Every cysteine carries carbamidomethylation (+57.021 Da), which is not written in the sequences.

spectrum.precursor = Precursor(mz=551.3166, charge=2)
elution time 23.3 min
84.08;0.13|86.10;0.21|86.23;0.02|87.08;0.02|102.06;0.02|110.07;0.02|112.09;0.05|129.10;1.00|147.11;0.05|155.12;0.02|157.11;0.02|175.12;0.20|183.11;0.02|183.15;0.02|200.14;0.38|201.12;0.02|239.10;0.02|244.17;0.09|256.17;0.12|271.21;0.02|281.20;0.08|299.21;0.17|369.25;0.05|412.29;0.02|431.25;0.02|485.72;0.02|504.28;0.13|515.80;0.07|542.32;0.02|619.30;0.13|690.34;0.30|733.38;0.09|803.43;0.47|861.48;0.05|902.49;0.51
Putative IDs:
#1 AKVLADTLDR, 0.99
Modifications: none | Mass error: -0.3 ppm | Protein match: Isocitrate dehydrogenase [NADP] (icd, Q0RKL6) | Organism: Frankia alni | Neutral mass: 1100.619 Da
Assigned peaks:
y(1) +R 175.12
y(4) +TLD 504.28
y(5) +D 619.30
y(6) +A 690.34
y(7) +L 803.43
y(8) +V 902.49
y(9)^2 +K 515.80
b(2) +AK 200.14
b(3) +V 299.21
b(4) +L 412.29
y(1)-H2O 157.11
b(2)-NH3 183.11
b(3)-H2O 281.20
a(3) 271.21
parent-H2O^2 542.32
imm. K-NH3 84.08
imm. L/I 86.10
imm. R-NH3 112.09

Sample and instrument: Origin (species): Frankia alni. Sample details: strain: ACN14a. The peptides result from digestion with trypsin. What were the spectra measured on? Q Exactive HF.